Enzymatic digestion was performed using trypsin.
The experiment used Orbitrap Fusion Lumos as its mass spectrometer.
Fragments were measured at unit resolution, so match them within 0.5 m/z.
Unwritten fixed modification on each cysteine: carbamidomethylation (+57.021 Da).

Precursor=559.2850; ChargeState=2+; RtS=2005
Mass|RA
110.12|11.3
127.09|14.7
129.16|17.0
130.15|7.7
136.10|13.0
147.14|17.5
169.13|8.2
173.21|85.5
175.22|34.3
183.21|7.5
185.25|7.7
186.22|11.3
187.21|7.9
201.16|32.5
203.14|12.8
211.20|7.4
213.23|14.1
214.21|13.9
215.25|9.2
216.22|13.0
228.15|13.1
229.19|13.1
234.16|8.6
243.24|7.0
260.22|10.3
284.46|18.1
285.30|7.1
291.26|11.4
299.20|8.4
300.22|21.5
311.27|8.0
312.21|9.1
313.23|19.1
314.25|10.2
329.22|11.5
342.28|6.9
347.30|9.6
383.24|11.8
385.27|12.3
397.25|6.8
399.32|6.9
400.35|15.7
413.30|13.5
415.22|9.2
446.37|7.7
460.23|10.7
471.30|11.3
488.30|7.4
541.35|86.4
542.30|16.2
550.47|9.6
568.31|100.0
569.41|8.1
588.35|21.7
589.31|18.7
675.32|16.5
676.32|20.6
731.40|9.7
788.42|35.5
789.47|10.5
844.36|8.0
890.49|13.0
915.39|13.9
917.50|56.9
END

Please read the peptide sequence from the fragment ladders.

Precursor m/z = 559.2850, charge = 2+, neutral mass = 1116.555 Da.

We read the y series from the C-terminus, starting from water plus a proton (19.018):
y1 175.22: +156.20 = R
y3 400.35: +225.13 = a gap that could be K/Q + P
y4 471.30: +70.95 = A
y5 568.31: +97.01 = P
y6 731.40: +163.09 = Y
y7 788.42: +57.02 = G
y8 917.50: +129.08 = E
Whole peptide (MH+) minus the last y ion: 200.06 = a gap that could be A + E, or L/I + S, or T + V

Partial sequence: [200.06 Da]EGYPA[225.13 Da]R.

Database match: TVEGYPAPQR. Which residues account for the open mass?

- TV: calculated 200.116, observed 200.06
- PQ: calculated 225.111, observed 225.13
The whole peptide comes to 1116.556 Da, against 1116.555 measured.

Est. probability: 0.99
Peaks accounted for:
m/z 136.10: immonium Y
m/z 173.21: a2+
m/z 175.22: y1+
m/z 183.21: b2-H2O+
m/z 201.16: b2+
m/z 312.21: b3-H2O+
m/z 383.24: y3-NH3+
m/z 400.35: y3+
m/z 471.30: y4+
m/z 550.47: p-H2O++
m/z 568.31: y5+
m/z 569.41: y5+ isotope
m/z 731.40: y6+
m/z 788.42: y7+
m/z 789.47: y7+ isotope
m/z 917.50: y8+